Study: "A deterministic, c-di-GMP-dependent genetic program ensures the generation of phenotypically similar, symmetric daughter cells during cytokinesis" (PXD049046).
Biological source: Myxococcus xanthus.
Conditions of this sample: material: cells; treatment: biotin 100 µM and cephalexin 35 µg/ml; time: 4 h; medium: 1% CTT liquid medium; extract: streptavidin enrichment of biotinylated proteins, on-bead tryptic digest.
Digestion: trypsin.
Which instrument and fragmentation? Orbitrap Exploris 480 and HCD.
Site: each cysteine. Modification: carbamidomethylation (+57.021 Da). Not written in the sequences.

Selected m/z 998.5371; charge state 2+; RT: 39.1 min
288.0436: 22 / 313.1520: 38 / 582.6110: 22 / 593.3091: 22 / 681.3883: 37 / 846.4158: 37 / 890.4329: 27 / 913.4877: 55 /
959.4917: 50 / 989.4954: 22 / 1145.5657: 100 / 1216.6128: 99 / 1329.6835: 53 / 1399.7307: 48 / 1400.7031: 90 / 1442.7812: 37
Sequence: VAPNTALLAWLEQQTGQR
How sure: 90%
PTMs: none | Calculated mass: 1995.0538 Da | Precursor error: +2.9 ppm | Share of listed intensity explained: 62% | Cleavages seen: 7 of 17 | Precursor neutral mass: 1995.060 Da | Order not fixed by the main ion series: V1-A2, P3-A6, E12-R18
Interpreted peaks: PNT internal at 313.15, y7 at 846.42, y16++ at 913.49, y8 at 959.49, y9 at 1145.57, y10 at 1216.61, y11 at 1329.68, y12 at 1442.78